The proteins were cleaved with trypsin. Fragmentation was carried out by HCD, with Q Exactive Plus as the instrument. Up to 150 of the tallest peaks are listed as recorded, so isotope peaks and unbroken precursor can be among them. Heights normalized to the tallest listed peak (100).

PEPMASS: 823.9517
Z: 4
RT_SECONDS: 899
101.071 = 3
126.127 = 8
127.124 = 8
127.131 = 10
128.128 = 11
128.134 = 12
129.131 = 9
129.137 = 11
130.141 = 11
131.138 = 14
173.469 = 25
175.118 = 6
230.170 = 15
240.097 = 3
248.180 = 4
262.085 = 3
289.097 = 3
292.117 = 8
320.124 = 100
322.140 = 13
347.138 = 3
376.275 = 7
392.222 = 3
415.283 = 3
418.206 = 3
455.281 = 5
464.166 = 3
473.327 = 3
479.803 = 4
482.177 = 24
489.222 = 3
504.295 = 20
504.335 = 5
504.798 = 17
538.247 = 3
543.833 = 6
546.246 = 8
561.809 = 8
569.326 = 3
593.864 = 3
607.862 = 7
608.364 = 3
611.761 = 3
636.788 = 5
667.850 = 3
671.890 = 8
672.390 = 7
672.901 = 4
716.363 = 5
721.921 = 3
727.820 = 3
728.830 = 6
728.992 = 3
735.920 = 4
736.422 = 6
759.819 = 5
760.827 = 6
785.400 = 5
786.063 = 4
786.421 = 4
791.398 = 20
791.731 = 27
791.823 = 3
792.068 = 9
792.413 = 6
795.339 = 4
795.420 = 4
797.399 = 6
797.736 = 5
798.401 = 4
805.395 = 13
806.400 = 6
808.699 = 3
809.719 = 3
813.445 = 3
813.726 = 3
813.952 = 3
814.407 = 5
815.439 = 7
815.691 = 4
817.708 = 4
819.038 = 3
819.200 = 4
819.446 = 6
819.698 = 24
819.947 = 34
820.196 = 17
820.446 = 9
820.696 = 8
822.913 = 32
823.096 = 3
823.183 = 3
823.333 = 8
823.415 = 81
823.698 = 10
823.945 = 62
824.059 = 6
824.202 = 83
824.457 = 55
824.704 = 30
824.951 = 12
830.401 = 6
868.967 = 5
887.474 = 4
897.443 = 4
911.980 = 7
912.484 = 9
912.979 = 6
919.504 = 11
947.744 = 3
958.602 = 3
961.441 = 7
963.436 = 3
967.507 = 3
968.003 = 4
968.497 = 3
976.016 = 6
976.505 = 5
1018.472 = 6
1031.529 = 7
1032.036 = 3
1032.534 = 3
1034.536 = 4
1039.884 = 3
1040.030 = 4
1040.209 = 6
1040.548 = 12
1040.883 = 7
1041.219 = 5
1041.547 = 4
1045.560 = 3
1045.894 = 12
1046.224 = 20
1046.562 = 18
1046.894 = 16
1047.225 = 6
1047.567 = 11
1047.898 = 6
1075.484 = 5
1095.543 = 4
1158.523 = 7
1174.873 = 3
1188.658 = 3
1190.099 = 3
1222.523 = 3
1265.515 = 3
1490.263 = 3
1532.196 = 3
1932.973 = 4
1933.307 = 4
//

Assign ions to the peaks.
mz,ion
101.07,imm Q
126.13,reporter
127.12,reporter
127.13,reporter
128.13,reporter
128.13,reporter
129.13,reporter
129.14,reporter
130.14,reporter
131.14,reporter
230.17,cleaved tag
376.28,y1
415.28,b3 2+
479.80,b4 2+
504.34,y2
543.83,b5 2+
607.86,b6 2+
608.36,b6 2+ M+1
671.89,b7 2+
672.39,b7 2+ M+1
735.92,b8 2+
736.42,b8 2+ M+1
813.95,b10-H2O 2+
819.45,precursor-H2O 4+
819.70,precursor-NH3 4+
819.95,precursor-NH3 4+ M+1
820.20,precursor-NH3 4+ M+2
820.45,precursor-NH3 4+ M+3
887.47,b11 2+
911.98,y12 2+
912.48,y12 2+ M+1
912.98,y12 2+ M+2
919.50,y6
958.60,b4
967.51,y13-NH3 2+
968.00,y13-NH3 2+ M+1
968.50,y13-NH3 2+ M+2
976.02,y13 2+
1031.53,y14-NH3 2+
1032.04,y14-NH3 2+ M+1
1032.53,y14-NH3 2+ M+2
1034.54,y7
1040.03,y14 2+
1095.54,y15-NH3 2+

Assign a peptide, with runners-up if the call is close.
#1 [TMT6plex]-K[TMT6plex]LEEQQQQSSEQK[TMT6plex]DGQTEQK[TMT6plex] [0.99]

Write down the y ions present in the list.
y1, y2, y6, y7, y12, y13 and y14.